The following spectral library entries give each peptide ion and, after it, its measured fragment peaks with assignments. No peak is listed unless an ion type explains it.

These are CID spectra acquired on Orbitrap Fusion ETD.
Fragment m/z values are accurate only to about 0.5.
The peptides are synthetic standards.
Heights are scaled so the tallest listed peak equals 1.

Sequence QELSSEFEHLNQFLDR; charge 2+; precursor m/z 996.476
441.1,0.028 (b4-NH3)
550.3,0.050 (y4)
678.3,0.035 (y5)
768.1,0.041 (y12^2+)
792.4,0.156 (y6)
804.3,0.019 (b7-NH3)
868.1,0.165 (y14^2+)
905.4,0.098 (y7)
906.4,0.060 (y7 isotope)
932.3,0.029 (b8-H2O)
933.3,0.031 (b8-NH3)
987.9,1.000 (prec-H2O^2+)
1042.4,0.189 (y8)
1043.5,0.124 (y8 isotope)
1070.4,0.053 (b9-NH3)
1071.4,0.028 (b9-NH3 isotope)
1087.4,0.030 (b9)
1171.5,0.078 (y9)
1183.5,0.051 (b10-NH3)
1184.4,0.041 (b10-NH3 isotope)
1200.5,0.048 (b10)
1201.4,0.026 (b10 isotope)
1318.6,0.094 (y10)
1319.6,0.069 (y10 isotope)
1800.7,0.066 (b15-NH3)
1801.7,0.071 (b15-NH3 isotope)
1817.8,0.022 (b15)
1818.7,0.022 (b15 isotope)
Confidence: very strong